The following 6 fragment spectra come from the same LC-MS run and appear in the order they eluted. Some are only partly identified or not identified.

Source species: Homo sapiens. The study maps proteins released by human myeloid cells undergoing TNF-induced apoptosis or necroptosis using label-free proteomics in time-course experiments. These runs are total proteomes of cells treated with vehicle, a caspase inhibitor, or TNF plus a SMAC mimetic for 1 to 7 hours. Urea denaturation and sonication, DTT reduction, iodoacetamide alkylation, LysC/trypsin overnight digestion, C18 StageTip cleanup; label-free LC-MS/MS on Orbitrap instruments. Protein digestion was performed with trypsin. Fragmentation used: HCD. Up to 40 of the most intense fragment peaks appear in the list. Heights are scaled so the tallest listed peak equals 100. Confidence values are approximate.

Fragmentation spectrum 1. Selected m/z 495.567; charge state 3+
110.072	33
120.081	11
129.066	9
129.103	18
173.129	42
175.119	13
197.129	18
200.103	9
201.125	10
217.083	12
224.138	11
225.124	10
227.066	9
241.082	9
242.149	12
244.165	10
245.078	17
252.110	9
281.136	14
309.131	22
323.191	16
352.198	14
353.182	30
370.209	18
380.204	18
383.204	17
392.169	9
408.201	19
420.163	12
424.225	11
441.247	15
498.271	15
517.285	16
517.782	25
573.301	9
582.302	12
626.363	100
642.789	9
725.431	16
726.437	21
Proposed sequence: no confident match

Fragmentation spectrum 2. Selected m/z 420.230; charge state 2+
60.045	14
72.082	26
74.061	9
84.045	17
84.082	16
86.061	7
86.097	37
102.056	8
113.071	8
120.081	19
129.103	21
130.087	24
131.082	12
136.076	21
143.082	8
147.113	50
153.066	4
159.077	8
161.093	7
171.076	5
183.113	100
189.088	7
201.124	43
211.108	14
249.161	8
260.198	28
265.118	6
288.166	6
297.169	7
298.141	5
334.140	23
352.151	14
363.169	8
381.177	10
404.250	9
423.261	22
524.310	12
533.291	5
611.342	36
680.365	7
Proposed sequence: unidentified

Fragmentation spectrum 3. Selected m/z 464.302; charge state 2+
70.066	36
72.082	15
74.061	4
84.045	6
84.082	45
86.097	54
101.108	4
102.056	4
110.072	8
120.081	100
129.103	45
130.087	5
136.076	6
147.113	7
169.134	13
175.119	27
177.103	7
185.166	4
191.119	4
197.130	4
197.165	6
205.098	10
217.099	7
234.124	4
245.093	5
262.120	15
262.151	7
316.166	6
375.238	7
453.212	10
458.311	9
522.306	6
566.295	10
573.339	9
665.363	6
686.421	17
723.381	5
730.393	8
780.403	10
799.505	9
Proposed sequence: KLLDIVAR - 0.95
Fragment matches: [(175.119, "y_1"), (458.311, "y_4"), (573.339, "y_5"), (686.421, "y_6"), (799.505, "y_7"), (101.108, "a_1"), (72.082, "imm(V)"), (84.082, "imm(K-NH3)"), (86.097, "imm(L/I)")]
Looks chimeric with: FGSNFLSR (2+), giving b_2 205.098, y_2 262.151, y_3 375.238, y_4 522.306, y_6 723.381, y_7 780.403

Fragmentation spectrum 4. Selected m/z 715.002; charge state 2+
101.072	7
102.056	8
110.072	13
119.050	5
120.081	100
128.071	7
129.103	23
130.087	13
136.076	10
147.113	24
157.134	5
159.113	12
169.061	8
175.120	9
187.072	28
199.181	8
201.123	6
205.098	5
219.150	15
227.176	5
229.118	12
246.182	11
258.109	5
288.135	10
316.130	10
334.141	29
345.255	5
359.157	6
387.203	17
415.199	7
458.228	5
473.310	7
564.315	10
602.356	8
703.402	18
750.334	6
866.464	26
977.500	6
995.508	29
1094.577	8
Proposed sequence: no peptide assigned
Part of the spectrum fits: EGFVEYTEQVVK (2+), giving y_1 147.113, b_2 187.072, y_2 246.182, b_3 334.141, y_4 473.310, y_6 703.402, y_7 866.464, y_8 995.508, y_9 1094.577

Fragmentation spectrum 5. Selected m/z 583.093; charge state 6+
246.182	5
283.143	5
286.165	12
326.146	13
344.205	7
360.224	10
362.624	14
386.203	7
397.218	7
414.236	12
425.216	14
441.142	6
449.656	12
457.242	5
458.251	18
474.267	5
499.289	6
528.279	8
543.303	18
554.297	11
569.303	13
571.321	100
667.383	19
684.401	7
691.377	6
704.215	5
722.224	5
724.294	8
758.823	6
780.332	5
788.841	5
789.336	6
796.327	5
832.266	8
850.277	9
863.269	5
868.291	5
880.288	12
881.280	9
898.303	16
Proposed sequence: no peptide assigned

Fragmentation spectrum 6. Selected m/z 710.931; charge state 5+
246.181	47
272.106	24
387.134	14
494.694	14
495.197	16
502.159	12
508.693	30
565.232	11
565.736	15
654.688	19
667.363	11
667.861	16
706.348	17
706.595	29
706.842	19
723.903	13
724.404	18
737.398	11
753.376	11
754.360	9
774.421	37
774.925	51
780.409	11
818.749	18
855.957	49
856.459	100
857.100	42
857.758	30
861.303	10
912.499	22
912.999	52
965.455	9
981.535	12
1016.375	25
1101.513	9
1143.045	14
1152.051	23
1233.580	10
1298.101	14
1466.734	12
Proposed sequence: unidentified